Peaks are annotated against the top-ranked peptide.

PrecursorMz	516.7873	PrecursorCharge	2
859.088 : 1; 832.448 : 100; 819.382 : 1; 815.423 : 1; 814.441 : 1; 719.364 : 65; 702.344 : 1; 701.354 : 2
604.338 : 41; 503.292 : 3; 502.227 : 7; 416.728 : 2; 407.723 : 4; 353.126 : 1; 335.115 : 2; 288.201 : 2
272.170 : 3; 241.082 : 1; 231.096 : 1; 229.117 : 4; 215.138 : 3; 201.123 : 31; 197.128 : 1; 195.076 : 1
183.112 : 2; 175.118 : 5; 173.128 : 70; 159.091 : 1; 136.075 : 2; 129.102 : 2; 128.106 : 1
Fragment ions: y1 +R = 175.118, y2 +I = 288.201, y4 +NT = 503.292, y5 +T = 604.338, y6 +D = 719.364, y7 +I = 832.448, y7++ = 416.728, b2 +SI = 201.123, y6-H2O = 701.354, y6-NH3 = 702.344, y7-H2O = 814.441, y7-NH3 = 815.423, y7-H2O++ = 407.723, b2-H2O = 183.112, a2 = 173.128, int. TI-H2O = 197.128, int. TI = 215.138, int. ID = 229.117
Proposed peptide: SIIDTNTIR
Estimated confidence: near certain, 99%
Chemical formula: C43H77N13O16
Monoisotopic mass: 1031.5611 Da
Share of listed intensity explained: 93%
Cleavages seen: 6 of 8
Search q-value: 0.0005
Precursor neutral mass: 1031.560 Da

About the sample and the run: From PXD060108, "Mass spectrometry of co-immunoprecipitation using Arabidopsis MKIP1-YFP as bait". The sample was sourced from Arabidopsis thaliana. Sample conditions: strain: Col-0; extract: anti-YFP co-immunoprecipitate. Digestion was done with trypsin. Instrument of acquisition: Q Exactive. The peak lists were processed by MaxQuant, which moves fragments of known charge to their 1+ m/z.